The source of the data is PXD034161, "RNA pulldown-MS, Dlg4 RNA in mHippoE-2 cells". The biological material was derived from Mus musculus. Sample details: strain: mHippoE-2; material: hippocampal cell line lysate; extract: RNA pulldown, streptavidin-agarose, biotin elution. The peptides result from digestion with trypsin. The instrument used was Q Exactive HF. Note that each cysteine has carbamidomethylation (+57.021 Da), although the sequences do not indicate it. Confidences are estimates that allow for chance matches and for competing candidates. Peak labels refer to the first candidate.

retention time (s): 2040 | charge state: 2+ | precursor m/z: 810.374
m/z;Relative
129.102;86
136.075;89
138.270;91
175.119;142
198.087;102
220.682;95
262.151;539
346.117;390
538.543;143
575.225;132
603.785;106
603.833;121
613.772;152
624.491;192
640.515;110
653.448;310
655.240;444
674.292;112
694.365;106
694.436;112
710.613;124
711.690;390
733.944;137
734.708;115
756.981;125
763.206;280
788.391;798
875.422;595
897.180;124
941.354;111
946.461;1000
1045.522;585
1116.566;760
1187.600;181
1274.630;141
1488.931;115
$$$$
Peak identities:
  175.119 y1
  262.151 y2
  788.391 y8
  875.422 y9
  946.461 y10
  1045.522 y11
  1116.566 y12
  1187.600 y13
  1274.630 y14
  346.117 b3
  575.225 b6
  674.292 b7
Candidate peptides: {"CGQSAAVASPGGSIDSR": 0.99}
PTMs: only the fixed ones
Formula: C63H106N22O26S
Monoisotopic mass: 1618.7369 Da
Bonds covered: 9 of 16
From protein: Filamin-A (Flna, Q8BTM8)
Measured neutral mass: 1618.733 Da
Order not fixed by the main ion series: C1-Q3, P10-D15